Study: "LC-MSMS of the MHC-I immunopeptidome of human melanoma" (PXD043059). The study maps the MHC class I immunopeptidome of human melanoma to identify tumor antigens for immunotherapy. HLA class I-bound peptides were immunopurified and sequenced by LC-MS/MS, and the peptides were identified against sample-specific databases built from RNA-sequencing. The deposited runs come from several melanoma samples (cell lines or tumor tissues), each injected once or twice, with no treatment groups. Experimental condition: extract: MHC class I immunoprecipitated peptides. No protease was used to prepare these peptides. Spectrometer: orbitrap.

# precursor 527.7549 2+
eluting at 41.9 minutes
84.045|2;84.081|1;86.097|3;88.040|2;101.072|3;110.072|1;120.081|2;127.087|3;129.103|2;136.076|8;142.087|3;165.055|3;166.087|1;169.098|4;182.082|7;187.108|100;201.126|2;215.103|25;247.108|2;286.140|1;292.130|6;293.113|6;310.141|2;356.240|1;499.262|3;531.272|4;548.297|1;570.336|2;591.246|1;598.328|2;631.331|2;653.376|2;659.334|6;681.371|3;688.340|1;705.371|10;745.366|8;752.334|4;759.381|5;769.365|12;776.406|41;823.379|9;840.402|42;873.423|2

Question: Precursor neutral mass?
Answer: Mass (neutral) 1053.495 Da, computed as (m/z − 1.00728) × 2.

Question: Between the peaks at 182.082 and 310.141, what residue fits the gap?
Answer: Taking the difference yields 128.059, in agreement with glutamine (Q), residue mass 128.059.

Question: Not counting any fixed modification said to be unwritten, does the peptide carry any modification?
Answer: Yes. Modification list: oxidation on M7.

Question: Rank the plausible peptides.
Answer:
1. DVAGRVM[+15.9949]QY | 99%

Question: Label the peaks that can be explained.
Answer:
ion	m/z
Imm-Q-NH3	84.05
a_1	88.04
Imm-Q	101.07
Imm-Y	136.08
y_1	182.08
a_2	187.11
b_2	215.10
b_3	286.14
y_2-H2O	292.13
y_2-NH3	293.11
y_2	310.14
b_5	499.26
int. RVM[+15.9949]Q	531.27
a_6	570.34
b_6	598.33
b_7-CH4SO	681.37
y_6-CH4SO	705.37
b_7	745.37
y_6-NH3	752.33
y_6	769.37
y_7-CH4SO	776.41
y_7-NH3	823.38
y_7	840.40
b_8	873.42

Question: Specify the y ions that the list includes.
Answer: y1, y2, y6 and y7.